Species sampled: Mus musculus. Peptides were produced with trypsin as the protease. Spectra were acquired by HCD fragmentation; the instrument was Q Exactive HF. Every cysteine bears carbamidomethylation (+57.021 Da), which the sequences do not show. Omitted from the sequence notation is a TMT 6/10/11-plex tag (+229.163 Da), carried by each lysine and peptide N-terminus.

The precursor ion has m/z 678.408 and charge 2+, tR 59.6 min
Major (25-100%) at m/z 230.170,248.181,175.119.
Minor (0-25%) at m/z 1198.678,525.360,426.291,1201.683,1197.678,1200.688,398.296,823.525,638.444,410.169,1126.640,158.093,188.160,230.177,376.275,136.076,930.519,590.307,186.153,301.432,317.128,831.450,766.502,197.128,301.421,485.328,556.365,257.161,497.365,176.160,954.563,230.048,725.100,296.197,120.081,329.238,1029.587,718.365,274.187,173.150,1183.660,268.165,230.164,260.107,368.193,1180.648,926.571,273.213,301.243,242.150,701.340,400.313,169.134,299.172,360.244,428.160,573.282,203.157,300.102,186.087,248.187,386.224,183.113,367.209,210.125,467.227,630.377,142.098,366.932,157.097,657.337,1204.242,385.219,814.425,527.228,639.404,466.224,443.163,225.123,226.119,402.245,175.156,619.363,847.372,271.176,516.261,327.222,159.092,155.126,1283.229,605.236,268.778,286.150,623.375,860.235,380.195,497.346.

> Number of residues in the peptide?
It contains 10 residues.

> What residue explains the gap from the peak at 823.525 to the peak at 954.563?
Measured gap 131.038 versus residue mass 131.040: a match to methionine (M).

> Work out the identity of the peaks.
y1-NH3 = 158.093, y1 = 175.119, tag ion = 230.170, y2-NH3 = 257.161, y2 = 274.187, int. LQG = 299.172, int. QGM = 317.128, b1 = 327.222, y3-NH3 = 385.219, a2 = 398.296, y3 = 402.245, b2 = 426.291, a3 = 497.365, y4-NH3 = 516.261, b3 = 525.360, y5-NH3 = 573.282, y5 = 590.307, b4 = 638.444, y6-NH3 = 701.340, y6 = 718.365, b5 = 766.502, y7-NH3 = 814.425, b6 = 823.525, y7 = 831.450, a7 = 926.571, y8 = 930.519, b7 = 954.563, y9 = 1029.587

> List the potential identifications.
PVVLQGMQVR
Estimated confidence: confident, 99%

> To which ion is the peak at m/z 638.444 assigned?
m/z 638.444 is assigned as b4, that is, the first 4 residues (PVVL), charge 1+.

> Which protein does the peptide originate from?
Pecanex-like protein 3 (Pcnx3, Q8VI59), residues 728 to 737.

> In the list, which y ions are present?
y1, y2, y3, y5, y6, y7, y8 and y9.

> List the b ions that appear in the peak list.
b1, b2, b3, b4, b5, b6 and b7.